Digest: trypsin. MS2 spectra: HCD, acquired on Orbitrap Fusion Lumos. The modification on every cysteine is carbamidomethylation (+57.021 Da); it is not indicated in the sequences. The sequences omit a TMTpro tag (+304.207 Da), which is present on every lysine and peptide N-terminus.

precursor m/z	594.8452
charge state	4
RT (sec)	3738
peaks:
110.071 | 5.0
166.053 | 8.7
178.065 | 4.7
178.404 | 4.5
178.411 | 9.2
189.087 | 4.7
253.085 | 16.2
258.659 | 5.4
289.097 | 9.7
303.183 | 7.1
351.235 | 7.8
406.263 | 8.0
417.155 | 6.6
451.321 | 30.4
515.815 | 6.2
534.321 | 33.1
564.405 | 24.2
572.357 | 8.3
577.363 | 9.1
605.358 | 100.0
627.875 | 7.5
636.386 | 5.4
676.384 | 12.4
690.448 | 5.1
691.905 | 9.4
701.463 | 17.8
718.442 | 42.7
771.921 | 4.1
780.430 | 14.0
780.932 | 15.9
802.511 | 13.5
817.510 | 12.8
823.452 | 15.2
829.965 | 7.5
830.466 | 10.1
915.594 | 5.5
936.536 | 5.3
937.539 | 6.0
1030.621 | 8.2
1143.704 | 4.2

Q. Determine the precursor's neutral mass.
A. 2375.352 Da. Working: subtract the proton mass 1.00728 from the m/z, then multiply by 4.

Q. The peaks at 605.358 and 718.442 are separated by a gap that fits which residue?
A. They sit 113.084 apart, and that matches leucine or isoleucine (L/I) (residue mass 113.084).

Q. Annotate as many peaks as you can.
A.
- 451.321: y1 +K
- 564.405: y2 +L
- 701.463: y3 +H
- 351.235: y3++
- 802.511: y4 +T
- 915.594: y5 +L
- 1030.621: y6 +D
- 515.815: y6++
- 1143.704: y7 +L
- 572.357: y7++
- 636.386: y8++ +Q
- 780.430: y10++ +CQ
- 829.965: y11++ +V
- 406.263: b1 +T
- 534.321: b2 +Q
- 605.358: b3 +A
- 718.442: b4 +I
- 817.510: b5 +V
- 627.875: y8-NH3++
- 691.905: y9-NH3++
- 771.921: y10-NH3++
- 577.363: a3
- 690.448: a4
- 289.097: internal CQ
- 417.155: internal CQQ
- 110.071: imm(H)
- 780.932: y10++ isotope
- 830.466: y11++ isotope

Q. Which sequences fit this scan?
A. TQAIVCQQLDLTHLK (0.99)

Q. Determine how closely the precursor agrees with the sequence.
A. Taking 594.8446 as the calculated m/z, the error equals +1.0 ppm.

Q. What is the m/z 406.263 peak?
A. The signal at m/z 406.263 corresponds to b1, namely the first residue (T), charge 1+.

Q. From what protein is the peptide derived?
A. ATP-binding cassette sub-family E member 1 (ABCE1, P61221), residues 196 to 210.